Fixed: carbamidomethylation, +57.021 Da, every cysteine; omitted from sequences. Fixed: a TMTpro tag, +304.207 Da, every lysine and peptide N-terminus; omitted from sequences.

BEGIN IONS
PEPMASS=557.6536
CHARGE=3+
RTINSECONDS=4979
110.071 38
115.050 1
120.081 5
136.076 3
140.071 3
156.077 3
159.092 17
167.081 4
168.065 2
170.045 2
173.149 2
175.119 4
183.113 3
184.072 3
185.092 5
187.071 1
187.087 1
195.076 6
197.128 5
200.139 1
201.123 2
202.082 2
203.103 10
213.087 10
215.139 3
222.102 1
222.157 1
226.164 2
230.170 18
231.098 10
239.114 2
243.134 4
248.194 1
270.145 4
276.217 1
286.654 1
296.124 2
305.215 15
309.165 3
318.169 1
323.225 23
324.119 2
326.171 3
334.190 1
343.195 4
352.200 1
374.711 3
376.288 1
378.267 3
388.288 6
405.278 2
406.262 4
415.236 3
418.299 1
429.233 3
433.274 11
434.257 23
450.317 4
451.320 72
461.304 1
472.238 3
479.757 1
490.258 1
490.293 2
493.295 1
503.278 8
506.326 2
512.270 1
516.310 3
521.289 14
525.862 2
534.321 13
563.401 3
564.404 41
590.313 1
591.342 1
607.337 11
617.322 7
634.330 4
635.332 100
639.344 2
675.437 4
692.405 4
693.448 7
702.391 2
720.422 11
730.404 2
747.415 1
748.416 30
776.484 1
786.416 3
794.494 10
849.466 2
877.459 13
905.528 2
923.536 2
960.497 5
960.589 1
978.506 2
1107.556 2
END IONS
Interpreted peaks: 451.320 = y1, 226.164 = y1²⁺, 564.404 = y2, 693.448 = y3, 794.494 = y4, 923.536 = y5, 434.257 = b1, 521.289 = b2, 635.332 = b3, 748.416 = b4, 877.459 = b5, 978.506 = b6, 1107.556 = b7, 675.437 = y3-H2O, 776.484 = y4-H2O, 905.528 = y5-H2O, 503.278 = b2-H2O, 617.322 = b3-H2O, 730.404 = b4-H2O, 960.497 = b6-H2O, 406.262 = a1, 493.295 = a2, 607.337 = a3, 720.422 = a4, 849.466 = a5, 184.072 = int SN-H2O, 202.082 = int SN, 203.103 = int ET-CO, 213.087 = int ET-H2O, 215.139 = int LE-CO, 231.098 = int ET, 243.134 = int LE, 305.215 = tag ion
Peptide call: ESNLETELK
Confidence: 99%
Lower-ranked matches: none
Modified residues: only the fixed ones | Monoisotopic mass: 1669.9384 Da | Precursor error: +0.4 ppm | Backbone bonds with an ion: 8 of 8 | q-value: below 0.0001 | Source protein: Golgin subfamily A member 4 (GOLGA4, Q13439) | Protein's organism: Homo sapiens | Order not fixed by the main ion series: none

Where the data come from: Source organism: Homo sapiens. Digestion protease: trypsin. These are HCD spectra acquired on Orbitrap Exploris 480.